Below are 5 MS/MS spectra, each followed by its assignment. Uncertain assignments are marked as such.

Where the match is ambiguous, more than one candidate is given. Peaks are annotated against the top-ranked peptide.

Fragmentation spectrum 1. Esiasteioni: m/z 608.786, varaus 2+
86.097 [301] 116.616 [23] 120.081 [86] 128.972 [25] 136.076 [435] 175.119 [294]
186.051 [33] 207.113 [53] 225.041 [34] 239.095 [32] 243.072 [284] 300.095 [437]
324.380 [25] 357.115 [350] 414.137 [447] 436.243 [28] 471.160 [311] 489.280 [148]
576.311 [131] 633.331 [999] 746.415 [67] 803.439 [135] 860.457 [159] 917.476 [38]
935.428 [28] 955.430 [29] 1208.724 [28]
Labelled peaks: no assignments
First choice: none found
Precursor neutral mass: 1215.557 Da

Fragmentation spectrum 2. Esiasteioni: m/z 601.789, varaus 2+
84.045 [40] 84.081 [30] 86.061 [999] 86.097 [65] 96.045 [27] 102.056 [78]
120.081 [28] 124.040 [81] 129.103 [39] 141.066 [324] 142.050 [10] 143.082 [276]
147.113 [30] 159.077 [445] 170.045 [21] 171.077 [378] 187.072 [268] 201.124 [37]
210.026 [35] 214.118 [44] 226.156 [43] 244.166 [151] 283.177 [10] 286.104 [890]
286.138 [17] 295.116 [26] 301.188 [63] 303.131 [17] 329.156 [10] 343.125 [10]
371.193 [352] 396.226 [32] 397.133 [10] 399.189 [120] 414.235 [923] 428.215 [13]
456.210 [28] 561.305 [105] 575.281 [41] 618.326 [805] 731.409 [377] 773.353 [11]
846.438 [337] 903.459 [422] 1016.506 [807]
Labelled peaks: 84.05 [immonium E-H2O] | 84.08 [immonium K-NH3] | 86.10 [immonium L/I] | 102.06 [immonium E] | 129.10 [y1-H2O] | 147.11 [y1] | 159.08 [a2] | 187.07 [b2] | 846.44 [y8] | 903.46 [y9] | 1016.51 [y10]
First choice: GEP[Oxidation]GP[Oxidation]M[Oxidation]GIP[Oxidation]GVK
Confidence in the match: 40%
Precursor neutral mass: 1201.563 Da

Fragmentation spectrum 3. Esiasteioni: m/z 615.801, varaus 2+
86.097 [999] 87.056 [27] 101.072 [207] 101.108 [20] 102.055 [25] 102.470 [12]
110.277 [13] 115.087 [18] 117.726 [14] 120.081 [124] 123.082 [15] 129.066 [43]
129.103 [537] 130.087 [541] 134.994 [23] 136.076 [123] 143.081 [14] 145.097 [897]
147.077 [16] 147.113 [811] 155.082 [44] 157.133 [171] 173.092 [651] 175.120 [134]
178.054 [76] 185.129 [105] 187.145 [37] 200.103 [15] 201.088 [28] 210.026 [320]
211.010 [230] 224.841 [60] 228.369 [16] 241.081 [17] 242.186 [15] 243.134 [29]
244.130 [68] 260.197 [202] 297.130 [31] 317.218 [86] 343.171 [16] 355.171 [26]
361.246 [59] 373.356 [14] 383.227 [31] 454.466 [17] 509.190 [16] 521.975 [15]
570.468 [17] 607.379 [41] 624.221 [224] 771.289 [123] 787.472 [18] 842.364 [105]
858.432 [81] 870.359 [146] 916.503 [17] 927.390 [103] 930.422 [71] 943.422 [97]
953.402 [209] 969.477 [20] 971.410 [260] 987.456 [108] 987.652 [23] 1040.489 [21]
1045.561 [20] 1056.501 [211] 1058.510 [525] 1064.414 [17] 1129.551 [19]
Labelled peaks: 86.10 [immonium L/I] | 87.06 [immonium N] | 101.11 [immonium K] | 115.09 [int. AA-CO] | 120.08 [immonium F] | 129.10 [y1-H2O] | 130.09 [y1-NH3] | 143.08 [int. AA] | 145.10 [a2] | 147.11 [y1] | 155.08 [b2-H2O] | 173.09 [b2] | 242.19 [y2-H2O] | 244.13 [b3] | 260.20 [y2] | 361.25 [y3] | 509.19 [b5] | 607.38 [y5] | 624.22 [b6] | 771.29 [b7] | 842.36 [a8] | 870.36 [b8] | 953.40 [b9-H2O] | 969.48 [y8-H2O] | 971.41 [b9] | 1040.49 [y9-H2O] | 1058.51 [y9] | 1129.55 [y10]
First choice: TAAENDFVTLK with a sodium ion in place of a proton (+21.982 Da) (unlocalised)
Confidence in the match: 90%
Precursor neutral mass: 1229.587 Da

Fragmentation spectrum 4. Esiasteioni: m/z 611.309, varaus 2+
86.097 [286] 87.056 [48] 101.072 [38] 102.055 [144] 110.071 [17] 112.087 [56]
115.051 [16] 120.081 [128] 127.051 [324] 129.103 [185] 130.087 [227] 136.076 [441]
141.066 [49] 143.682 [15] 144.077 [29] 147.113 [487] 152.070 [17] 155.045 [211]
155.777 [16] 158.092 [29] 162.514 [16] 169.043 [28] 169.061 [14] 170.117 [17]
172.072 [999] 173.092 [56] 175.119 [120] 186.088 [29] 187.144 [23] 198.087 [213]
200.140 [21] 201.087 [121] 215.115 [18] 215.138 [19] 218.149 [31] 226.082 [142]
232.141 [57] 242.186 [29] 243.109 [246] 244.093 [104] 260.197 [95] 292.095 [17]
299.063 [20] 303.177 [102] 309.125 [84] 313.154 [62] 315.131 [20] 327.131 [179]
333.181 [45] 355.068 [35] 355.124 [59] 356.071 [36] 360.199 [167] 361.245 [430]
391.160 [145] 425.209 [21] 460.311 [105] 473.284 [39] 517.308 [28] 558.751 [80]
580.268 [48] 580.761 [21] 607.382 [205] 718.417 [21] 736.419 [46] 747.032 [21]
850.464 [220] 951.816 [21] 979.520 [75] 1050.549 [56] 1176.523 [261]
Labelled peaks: no assignments
First choice: not identified
Precursor neutral mass: 1220.603 Da

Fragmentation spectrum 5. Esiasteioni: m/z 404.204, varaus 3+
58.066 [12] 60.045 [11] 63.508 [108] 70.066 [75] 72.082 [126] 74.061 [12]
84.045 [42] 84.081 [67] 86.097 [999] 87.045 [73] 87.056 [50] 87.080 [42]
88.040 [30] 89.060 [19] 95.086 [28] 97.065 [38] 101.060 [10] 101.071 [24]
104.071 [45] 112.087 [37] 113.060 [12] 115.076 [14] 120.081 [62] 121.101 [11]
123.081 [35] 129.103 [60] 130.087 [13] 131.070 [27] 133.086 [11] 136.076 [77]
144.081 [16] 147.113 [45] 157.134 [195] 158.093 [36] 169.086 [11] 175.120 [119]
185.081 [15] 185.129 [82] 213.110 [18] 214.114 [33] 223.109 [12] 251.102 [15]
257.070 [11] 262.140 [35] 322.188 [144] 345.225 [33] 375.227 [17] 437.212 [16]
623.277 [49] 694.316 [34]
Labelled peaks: no assignments
First choice: unidentified
Precursor neutral mass: 1209.590 Da

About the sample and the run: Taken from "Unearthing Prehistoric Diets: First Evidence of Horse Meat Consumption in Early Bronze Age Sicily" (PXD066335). The sample material stems from Homo sapiens. Proteolysis was carried out with trypsin. MS used: Q Exactive Plus. Note that fragments of known charge are reported as if singly charged.